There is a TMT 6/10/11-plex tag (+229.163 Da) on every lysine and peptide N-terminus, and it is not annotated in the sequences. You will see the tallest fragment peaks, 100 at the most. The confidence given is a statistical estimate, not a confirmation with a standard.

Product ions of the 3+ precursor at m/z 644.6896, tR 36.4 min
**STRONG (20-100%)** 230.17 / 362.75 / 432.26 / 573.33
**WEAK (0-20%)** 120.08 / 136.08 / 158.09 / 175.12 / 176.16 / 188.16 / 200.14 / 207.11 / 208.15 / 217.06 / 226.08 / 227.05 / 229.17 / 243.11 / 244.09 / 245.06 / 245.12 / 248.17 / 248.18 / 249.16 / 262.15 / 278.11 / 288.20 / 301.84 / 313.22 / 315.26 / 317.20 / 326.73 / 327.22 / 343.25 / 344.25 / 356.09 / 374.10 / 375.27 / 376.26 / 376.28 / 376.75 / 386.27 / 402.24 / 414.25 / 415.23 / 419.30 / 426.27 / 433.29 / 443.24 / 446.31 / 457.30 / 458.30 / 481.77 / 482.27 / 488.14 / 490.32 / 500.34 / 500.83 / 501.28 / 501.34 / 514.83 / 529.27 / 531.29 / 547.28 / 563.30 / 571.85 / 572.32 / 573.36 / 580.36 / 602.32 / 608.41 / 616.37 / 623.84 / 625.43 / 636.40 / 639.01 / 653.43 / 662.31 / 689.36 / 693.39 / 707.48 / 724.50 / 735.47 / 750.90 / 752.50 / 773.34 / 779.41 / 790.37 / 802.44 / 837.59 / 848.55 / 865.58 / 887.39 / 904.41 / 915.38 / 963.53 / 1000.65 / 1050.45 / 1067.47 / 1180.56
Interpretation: RGPLVIYNQDN(+0.98)GISR - confident, 99%
Modifications: deamidation on N11
Chemical formula: C81[13C]4H139N24[15N]O26
Monoisotopic mass: 1931.0428 Da
Precursor error: +2.2 ppm
Matched intensity: 50%
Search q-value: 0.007
From protein: Large ribosomal subunit protein uL4 (RPL4, A0A0H4PJQ9)
Residues the ladder does not order: G2-L4
Ions assigned: 175.12 (y1), 262.15 (y2), 432.26 (y4), 547.28 (y5), 662.31 (y6), 790.37 (y7), 904.41 (y8), 1067.47 (y9), 1180.56 (y10), 386.27 (b1), 653.43 (b4), 327.22 (b4^2), 752.50 (b5), 376.75 (b5^2), 865.58 (b6), 433.29 (b6^2), 514.83 (b7^2), 571.85 (b8^2), 693.39 (b10^2), 750.90 (b11^2), 779.41 (b12^2), 158.09 (y1-17), 245.12 (y2-17), 414.25 (y4-18), 415.23 (y4-17), 529.27 (y5-18), 773.34 (y7-17), 887.39 (y8-17), 1050.45 (y9-17), 426.27 (b2-17), 636.40 (b4-17), 735.47 (b5-17), 848.55 (b6-17), 625.43 (a4), 724.50 (a5), 837.59 (a6), 639.01 (precursor-17^3), 243.11 (int NQ), 244.09 (int QD), 278.11 (int YN), 136.08 (imm. Y), 230.17 (intact tag)

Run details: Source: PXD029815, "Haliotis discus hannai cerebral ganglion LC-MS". Species of origin: Haliotis discus hannai. Recorded for this sample: run type: fraction series; material: cerebral ganglion; time of day: 00:00 (group D) and 12:00 (group L) mixed in TMT set. Proteolysis was carried out with trypsin. The peptide ions were fragmented by HCD; the mass spectrometer was LTQ FT.